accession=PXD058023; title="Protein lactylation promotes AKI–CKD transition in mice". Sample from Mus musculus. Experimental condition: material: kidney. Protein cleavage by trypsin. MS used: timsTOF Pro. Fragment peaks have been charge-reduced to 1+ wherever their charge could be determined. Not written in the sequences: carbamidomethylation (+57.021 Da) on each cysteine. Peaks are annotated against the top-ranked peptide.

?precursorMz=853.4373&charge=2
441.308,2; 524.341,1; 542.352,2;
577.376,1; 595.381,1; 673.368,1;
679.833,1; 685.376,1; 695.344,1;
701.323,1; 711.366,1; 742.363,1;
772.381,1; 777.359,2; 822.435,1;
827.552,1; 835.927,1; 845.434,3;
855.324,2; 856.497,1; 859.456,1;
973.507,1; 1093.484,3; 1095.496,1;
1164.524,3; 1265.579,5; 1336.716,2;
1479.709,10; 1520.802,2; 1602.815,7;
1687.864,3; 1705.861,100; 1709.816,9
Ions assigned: 1093.484 (y10) | 1164.524 (y11) | 1265.579 (y12) | 1479.709 (y13) | 441.308 (b3) | 542.352 (b4) | 859.456 (b7) | 973.507 (b8) | 524.341 (b4-H2O) | 595.381 (b5-H2O) | 1705.861 (parent)
Candidate: ILK(+86.04)TAMDNSEIAGEK
Estimated confidence: low, 40%
Runners-up: another sequence or form, low, 60%
Observed mass: 1704.860 Da